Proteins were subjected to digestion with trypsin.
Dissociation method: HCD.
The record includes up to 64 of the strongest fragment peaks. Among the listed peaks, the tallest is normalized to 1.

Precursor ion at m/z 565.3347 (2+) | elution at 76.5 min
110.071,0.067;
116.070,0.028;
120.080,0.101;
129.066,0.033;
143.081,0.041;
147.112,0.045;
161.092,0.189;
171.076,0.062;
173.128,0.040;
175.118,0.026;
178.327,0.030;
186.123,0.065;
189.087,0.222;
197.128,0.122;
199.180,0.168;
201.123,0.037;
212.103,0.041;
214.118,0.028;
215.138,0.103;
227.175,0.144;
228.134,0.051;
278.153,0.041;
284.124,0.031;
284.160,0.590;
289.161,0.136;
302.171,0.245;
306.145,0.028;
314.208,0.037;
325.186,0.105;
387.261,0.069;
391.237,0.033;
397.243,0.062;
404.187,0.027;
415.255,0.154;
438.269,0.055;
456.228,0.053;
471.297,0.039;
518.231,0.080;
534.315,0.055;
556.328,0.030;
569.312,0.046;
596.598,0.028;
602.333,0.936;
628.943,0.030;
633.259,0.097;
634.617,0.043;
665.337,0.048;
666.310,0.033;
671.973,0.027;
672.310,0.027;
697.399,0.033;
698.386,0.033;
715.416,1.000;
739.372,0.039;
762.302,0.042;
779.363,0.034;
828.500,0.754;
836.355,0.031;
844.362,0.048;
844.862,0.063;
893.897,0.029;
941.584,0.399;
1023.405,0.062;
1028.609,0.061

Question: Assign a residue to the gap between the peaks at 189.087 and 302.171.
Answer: Subtraction gives 113.084, which matches the residue mass of leucine or isoleucine (L/I) (113.084).

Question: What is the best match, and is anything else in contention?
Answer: TSLILPNLMK, 0.99

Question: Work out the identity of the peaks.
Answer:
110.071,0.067 ?;
116.070,0.028 ?;
120.080,0.101 ?;
129.066,0.033 ?;
143.081,0.041 ?;
147.112,0.045 y1;
161.092,0.189 a2;
171.076,0.062 b2-H2O;
173.128,0.040 int SL-CO;
175.118,0.026 ?;
178.327,0.030 ?;
186.123,0.065 ?;
189.087,0.222 b2;
197.128,0.122 ?;
199.180,0.168 int LI-CO;
201.123,0.037 int SL;
212.103,0.041 int PN;
214.118,0.028 ?;
215.138,0.103 ?;
227.175,0.144 int LI;
228.134,0.051 int NL;
278.153,0.041 y2;
284.124,0.031 ?;
284.160,0.590 b3-H2O;
289.161,0.136 ?;
302.171,0.245 b3;
306.145,0.028 ?;
314.208,0.037 int SLI;
325.186,0.105 int LPN;
387.261,0.069 a4;
391.237,0.033 y3;
397.243,0.062 b4-H2O;
404.187,0.027 ?;
415.255,0.154 b4;
438.269,0.055 int ILPN;
456.228,0.053 int PNLM;
471.297,0.039 y8++;
518.231,0.080 ?;
534.315,0.055 ?;
556.328,0.030 prec-H2O++;
569.312,0.046 ?;
596.598,0.028 ?;
602.333,0.936 y5;
628.943,0.030 ?;
633.259,0.097 ?;
634.617,0.043 ?;
665.337,0.048 ?;
666.310,0.033 ?;
671.973,0.027 ?;
672.310,0.027 ?;
697.399,0.033 ?;
698.386,0.033 y6-NH3;
715.416,1.000 y6;
739.372,0.039 ?;
762.302,0.042 ?;
779.363,0.034 ?;
828.500,0.754 y7;
836.355,0.031 ?;
844.362,0.048 ?;
844.862,0.063 ?;
893.897,0.029 ?;
941.584,0.399 y8;
1023.405,0.062 ?;
1028.609,0.061 y9

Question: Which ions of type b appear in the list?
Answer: b2, b3 and b4.

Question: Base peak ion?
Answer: m/z 715.416 = y6; the last 6 residues (LPNLMK), charge 1+.

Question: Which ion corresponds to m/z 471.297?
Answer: At m/z 471.297: y8++, corresponding to the last 8 residues (LILPNLMK), charge 2+.

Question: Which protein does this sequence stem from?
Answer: Uncharacterized protein (Rt10032_c01g0068, A0A511K6S5, Rhodotorula toruloides), residues 58 to 67; it is shared, with other genes numbering 3.